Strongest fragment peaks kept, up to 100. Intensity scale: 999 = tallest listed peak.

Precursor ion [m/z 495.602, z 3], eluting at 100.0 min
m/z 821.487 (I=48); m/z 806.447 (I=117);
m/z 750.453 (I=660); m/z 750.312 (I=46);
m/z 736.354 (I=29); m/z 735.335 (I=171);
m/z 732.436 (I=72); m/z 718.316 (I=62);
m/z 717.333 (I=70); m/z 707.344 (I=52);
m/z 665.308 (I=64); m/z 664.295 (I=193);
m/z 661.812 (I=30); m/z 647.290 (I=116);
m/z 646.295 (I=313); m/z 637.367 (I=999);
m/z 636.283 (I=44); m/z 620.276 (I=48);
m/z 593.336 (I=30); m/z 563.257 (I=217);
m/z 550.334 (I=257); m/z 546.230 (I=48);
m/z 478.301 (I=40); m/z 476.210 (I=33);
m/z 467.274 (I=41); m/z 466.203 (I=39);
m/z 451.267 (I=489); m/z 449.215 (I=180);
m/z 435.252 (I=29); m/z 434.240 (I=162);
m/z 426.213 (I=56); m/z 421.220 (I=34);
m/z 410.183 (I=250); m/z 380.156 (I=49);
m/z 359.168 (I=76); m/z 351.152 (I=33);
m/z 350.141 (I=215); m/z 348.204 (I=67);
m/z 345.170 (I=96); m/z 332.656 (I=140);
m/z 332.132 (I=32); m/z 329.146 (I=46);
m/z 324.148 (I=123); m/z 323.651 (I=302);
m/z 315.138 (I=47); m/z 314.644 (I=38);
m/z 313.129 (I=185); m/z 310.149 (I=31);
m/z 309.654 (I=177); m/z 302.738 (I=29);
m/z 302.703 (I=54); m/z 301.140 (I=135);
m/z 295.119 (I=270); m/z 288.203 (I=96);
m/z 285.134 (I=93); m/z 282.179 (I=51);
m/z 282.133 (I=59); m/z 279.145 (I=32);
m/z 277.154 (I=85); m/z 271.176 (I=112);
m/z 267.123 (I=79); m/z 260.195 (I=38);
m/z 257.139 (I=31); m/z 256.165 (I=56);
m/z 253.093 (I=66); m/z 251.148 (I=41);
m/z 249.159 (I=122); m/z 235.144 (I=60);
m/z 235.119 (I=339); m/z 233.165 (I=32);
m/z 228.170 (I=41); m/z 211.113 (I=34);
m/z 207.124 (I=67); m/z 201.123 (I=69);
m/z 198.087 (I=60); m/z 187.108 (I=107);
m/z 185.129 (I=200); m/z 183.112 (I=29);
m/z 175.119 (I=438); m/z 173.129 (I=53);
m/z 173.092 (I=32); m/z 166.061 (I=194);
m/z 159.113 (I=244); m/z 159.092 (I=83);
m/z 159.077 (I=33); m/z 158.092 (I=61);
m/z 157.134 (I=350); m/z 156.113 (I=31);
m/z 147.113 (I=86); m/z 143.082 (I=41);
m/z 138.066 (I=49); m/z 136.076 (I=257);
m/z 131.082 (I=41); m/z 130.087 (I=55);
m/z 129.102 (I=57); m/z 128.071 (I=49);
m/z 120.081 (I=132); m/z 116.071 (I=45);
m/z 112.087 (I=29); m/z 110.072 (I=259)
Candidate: PHDVNTALSVYLR - 0.99
Modified residues: none | Molecular formula: C66H105N19O20 | Monoisotopic mass: 1483.7783 Da | Share of listed intensity explained: 66% | Species: Caenorhabditis elegans | Order not fixed by the main ion series: P1-H2
Ion assignments: y1 = 175.119; y2 = 288.203; y3 = 451.267; y4 = 550.334; y5 = 637.367; y6 = 750.453; y7 = 821.487; b2 = 235.119; b3 = 350.141; b4 = 449.215; b5 = 563.257; b5^2 = 282.133; b6^2 = 332.656; b7 = 735.335; y1-NH3 = 158.092; y2-NH3 = 271.176; y3-NH3 = 434.240; y6-H2O = 732.436; b3-H2O = 332.132; b5-NH3 = 546.230; b6-H2O = 646.295; b6-H2O^2 = 323.651; b7-H2O = 717.333; b7-NH3 = 718.316; b7-H2O^2 = 359.168; a2 = 207.124; a4 = 421.220; a7 = 707.344; AL-CO internal = 157.134; SV-CO internal = 159.113; TA internal = 173.092; LS-CO internal = 173.129; LS-H2O internal = 183.112; AL internal = 185.129; SV internal = 187.108; LS internal = 201.123; YL-CO internal = 249.159; HD internal = 253.093; YL internal = 277.154; DVN internal = 329.146; HDVN internal = 466.203; imm. H = 110.072; imm. R-NH3 = 112.087; imm. Y = 136.076

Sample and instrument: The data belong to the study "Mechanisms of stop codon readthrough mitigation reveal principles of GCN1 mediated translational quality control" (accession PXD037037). The study covers Caenorhabditis elegans and Homo sapiens. Protease: trypsin. Fragmentation by HCD; spectra measured on Q Exactive HF.